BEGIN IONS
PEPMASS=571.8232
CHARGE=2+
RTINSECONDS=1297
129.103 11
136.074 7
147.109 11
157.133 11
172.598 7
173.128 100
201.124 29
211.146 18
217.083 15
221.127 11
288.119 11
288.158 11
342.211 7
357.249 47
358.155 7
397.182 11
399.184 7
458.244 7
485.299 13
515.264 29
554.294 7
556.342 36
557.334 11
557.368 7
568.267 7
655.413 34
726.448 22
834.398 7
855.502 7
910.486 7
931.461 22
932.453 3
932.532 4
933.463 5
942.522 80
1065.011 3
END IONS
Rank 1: TVSEAVAGAPLK
Assignment confidence: near certain
Monoisotopic mass: 1141.6343 Da | Error: -2.1 ppm | Matched intensity: 67% | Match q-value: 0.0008 | Protein: Pectinesterase (pme1, Q708X4) | Protein positions: 286-297 | Measured neutral mass: 1141.632 Da | Order taken from the database: T1-V2, G8-A9, P10-K12
Marked peaks: y1-H2O 129.103, a2 173.128, b2 201.124, int SE 217.083, int SEA 288.119, b3 288.158, y3 357.249, b4-H2O 399.184, y5 485.299, y6 556.342, y7 655.413, y8 726.448, y9 855.502, y10 942.522

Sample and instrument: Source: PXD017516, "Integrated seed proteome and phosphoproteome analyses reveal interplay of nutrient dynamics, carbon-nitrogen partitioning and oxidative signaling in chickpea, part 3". The sample is from Cicer arietinum. Proteolysis: trypsin. The spectra were recorded on TripleTOF 6600.